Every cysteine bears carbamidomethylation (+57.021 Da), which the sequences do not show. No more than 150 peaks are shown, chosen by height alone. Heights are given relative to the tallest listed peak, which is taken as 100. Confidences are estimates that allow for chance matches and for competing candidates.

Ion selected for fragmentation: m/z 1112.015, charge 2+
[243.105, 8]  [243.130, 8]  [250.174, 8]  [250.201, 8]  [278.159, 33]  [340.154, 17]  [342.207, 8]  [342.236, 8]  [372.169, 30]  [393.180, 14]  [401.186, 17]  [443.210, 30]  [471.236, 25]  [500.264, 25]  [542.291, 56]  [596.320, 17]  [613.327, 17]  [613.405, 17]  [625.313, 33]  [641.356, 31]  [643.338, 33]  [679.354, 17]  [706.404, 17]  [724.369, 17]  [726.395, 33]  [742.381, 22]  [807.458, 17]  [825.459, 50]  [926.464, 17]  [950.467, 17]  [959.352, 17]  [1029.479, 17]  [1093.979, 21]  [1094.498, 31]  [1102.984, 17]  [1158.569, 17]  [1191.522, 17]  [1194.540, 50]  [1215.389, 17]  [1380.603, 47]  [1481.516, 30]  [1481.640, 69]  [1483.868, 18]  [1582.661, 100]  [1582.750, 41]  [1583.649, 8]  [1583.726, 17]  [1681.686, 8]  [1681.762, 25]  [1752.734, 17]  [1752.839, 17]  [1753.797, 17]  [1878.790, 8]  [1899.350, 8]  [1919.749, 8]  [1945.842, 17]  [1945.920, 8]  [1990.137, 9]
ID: LEEVAVTTGEEDEDSLLDMK
How sure: 0.98
Not ruled out: none close
Calculated monoisotopic mass: 2222.0148 Da; Bond coverage: 11 of 19; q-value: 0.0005; Residues whose order the peaks leave open: L1-E2, E3-V4, G9-E10, E13-L17, M19-K20
Peak identities: 243.130 is b2, 278.159 is y2, 342.207 is int(LLD), 393.180 is y3, 471.236 is b4, 542.291 is b5, 641.356 is b6, 950.467 is y8, 1158.569 is b11, 1194.540 is y10, 1380.603 is y12, 1481.640 is y13, 1582.661 is y14, 1681.762 is y15, 1945.842 is b18

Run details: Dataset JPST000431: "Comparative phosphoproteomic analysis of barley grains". The study asks how abscisic acid signalling through protein phosphorylation changes during after-ripening, when barley seed dormancy is lost. Phosphoproteomes of embryos from barley grains were compared. Sample details: organism: Hordeum vulgare; material: seed embryo; extract: phosphopeptide enrichment (HAMMOC). Cleavage enzyme: trypsin. Spectra were acquired on TripleTOF 5600.